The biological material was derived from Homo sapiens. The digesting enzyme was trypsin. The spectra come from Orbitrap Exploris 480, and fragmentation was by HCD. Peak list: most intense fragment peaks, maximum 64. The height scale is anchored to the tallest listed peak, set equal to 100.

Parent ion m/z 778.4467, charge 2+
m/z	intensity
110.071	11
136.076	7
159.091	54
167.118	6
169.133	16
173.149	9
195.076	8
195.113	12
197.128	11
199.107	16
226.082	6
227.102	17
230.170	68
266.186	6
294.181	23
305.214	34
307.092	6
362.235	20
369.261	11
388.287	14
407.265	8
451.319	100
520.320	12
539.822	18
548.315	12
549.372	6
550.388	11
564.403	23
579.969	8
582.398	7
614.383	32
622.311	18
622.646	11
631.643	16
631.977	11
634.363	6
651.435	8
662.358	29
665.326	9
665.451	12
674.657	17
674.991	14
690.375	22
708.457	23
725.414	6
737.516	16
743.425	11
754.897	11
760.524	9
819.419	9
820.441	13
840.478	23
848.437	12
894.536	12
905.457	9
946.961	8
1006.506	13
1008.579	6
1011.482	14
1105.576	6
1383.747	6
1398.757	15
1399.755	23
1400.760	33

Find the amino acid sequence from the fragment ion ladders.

The precursor is at m/z 778.4467, its charge is 2+, and its neutral mass is 1554.879 Da.

y ladder (C-terminus first), start = water + proton (19.018):
y1 451.319: +432.301 = K(+304.21)
y2 550.388: +99.069 = V
y3 651.435: +101.047 = T
y4 708.457: +57.022 = G
y5 894.536: +186.079 = W
y6 1008.579: +114.043 = N
Spacing between the final y ion and MH+: 547.31 = tentatively D + Q, or E + N, or G + W, after taking off the terminal +304.21, order unknown

b ladder as read from the N-terminus, with a proton (1.007) as the base:
b1 362.235: +361.228 = G with the terminal +304.21
b2 548.315: +186.080 = W
b3 662.358: +114.043 = N
b4 848.437: +186.079 = W
b5 905.457: +57.020 = G
b6 1006.506: +101.049 = T
b7 1105.576: +99.070 = V
From the final b ion to the whole peptide (MH+ minus water): 432.30 = K(+304.21)

We match the spectrum to (tmtpro)-GWNWGTVK(tmtpro), calculated mass 1554.880 Da.

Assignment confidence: very strong, 99%
Peak labels: 451.319 (y1); 159.091 (imm. W); 305.214 (tag ion); 662.358 (b3); 708.457 (y4); 362.235 (b1); 820.441 (a4); 1006.506 (b6); 520.320 (a2); 548.315 (b2); 894.536 (y5); 848.437 (b4); 550.388 (y2); 905.457 (b5); 651.435 (y3); 634.363 (a3); 1105.576 (b7); 1008.579 (y6)